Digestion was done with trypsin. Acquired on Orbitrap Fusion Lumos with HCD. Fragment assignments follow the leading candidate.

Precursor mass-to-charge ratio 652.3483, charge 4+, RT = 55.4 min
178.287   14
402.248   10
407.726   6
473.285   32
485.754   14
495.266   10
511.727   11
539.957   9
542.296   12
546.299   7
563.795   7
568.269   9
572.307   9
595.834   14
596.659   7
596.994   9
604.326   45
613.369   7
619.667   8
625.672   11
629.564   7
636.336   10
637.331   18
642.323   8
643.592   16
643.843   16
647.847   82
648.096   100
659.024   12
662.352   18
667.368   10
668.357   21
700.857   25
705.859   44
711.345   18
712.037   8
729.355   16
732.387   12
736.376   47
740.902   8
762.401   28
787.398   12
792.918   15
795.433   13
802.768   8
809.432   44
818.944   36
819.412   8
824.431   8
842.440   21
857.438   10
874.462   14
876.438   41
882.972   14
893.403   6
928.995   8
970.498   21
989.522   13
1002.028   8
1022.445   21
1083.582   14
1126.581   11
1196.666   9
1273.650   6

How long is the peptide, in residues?
23 residues.

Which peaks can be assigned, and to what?
y3 +NIR = 402.248; y4 +A = 473.285; y5 +M = 604.326; y6 +Q = 732.387; y7 +S = 819.412; y8 +G = 876.438; y9 +L = 989.522; y9 2+ = 495.266; y10 +H = 1126.581; y10 2+ = 563.795; y11 +F = 1273.650; y11 2+ = 637.331; y12 2+ +H = 705.859; y13 2+ +L = 762.401; y14 2+ +L = 818.944; y14 3+ = 546.299; y15 2+ +Q = 882.972; y21 3+ = 802.768; b6 = 642.323; b7 +S = 729.355; b8 +L = 842.440; b9 +Q = 970.498; b9 2+ = 485.754; b10 +L = 1083.582; b10 2+ = 542.296; b11 +L = 1196.666; b12 2+ +H = 667.368; b13 2+ +F = 740.902; b14 2+ +H = 809.432; b14 3+ = 539.957; b16 3+ +LG = 596.659; b17 3+ +S = 625.672; b18 2+ +Q = 1002.028; b18 3+ = 668.357; b19 3+ +M = 712.037; y15-NH3 2+ = 874.462; b7-H2O = 711.345; b8-H2O = 824.431; b17-H2O 2+ = 928.995; parent-H2O 4+ = 647.847; parent-NH3 4+ = 648.096; b16 3+ iso1 = 596.994

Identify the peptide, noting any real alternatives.
EAGRLDSLQLLHFHLGSQMANIR (prob. 99%)

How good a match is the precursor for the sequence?
The calculated m/z equals 652.3460; accordingly, the error equals +3.6 ppm.

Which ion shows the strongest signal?
The annotation at m/z 648.096 is parent-NH3 4+, which stands for the whole peptide after loss of ammonia.

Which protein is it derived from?
Biosynthetic arginine decarboxylase (speA, Q8XCX9), residues 259 to 281.